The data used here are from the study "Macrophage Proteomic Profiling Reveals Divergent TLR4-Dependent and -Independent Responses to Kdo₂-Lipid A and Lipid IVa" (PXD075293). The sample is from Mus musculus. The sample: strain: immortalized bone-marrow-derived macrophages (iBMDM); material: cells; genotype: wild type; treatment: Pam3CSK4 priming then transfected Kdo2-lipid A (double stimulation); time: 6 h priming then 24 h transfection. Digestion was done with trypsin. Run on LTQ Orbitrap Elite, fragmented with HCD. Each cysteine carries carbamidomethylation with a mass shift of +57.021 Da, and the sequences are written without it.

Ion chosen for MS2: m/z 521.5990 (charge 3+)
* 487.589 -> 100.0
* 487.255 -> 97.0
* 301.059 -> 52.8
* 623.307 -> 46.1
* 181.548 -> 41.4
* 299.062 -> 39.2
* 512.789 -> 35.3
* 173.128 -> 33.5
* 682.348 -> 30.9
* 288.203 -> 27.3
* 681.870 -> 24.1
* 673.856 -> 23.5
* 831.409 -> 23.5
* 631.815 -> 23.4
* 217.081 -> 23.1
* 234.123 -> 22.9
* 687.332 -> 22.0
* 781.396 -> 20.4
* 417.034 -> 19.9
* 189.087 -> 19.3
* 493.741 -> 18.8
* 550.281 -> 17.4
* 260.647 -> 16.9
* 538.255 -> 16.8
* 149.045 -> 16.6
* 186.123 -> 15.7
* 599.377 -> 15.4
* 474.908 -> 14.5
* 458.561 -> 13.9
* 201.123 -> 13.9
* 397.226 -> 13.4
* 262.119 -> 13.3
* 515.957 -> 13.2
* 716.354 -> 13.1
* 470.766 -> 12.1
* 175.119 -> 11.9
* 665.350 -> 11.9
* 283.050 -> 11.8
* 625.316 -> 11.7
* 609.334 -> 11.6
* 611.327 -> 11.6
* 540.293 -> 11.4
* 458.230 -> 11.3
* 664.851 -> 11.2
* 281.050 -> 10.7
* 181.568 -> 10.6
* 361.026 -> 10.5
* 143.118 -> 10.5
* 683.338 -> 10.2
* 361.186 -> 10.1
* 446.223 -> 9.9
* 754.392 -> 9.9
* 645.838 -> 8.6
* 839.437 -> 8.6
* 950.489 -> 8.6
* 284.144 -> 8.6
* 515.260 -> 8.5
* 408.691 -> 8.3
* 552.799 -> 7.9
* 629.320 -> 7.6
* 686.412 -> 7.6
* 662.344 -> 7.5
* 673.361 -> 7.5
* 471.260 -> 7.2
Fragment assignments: 175.12 [y1], 260.65 [y4^2], 609.33 [y10^2], 673.86 [y11^2], 217.08 [b2], 408.69 [b7^2], 487.26 [y8-NH3^2], 664.85 [y11-H2O^2], 683.34 [b6-H2O], 189.09 [a2], 665.35 [y11-H2O^2+i]
Top candidate: SEELNKDLNPFTR
Estimated probability: 0.98
PTMs: none | Elemental formula: C67H107N19O24 | Monoisotopic mass: 1561.7736 Da | Share of listed intensity explained: 20% | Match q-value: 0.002 | From protein: Threonylcarbamoyl-AMP synthase (Yrdc, Q3U5F4) | Observed mass: 1561.775 Da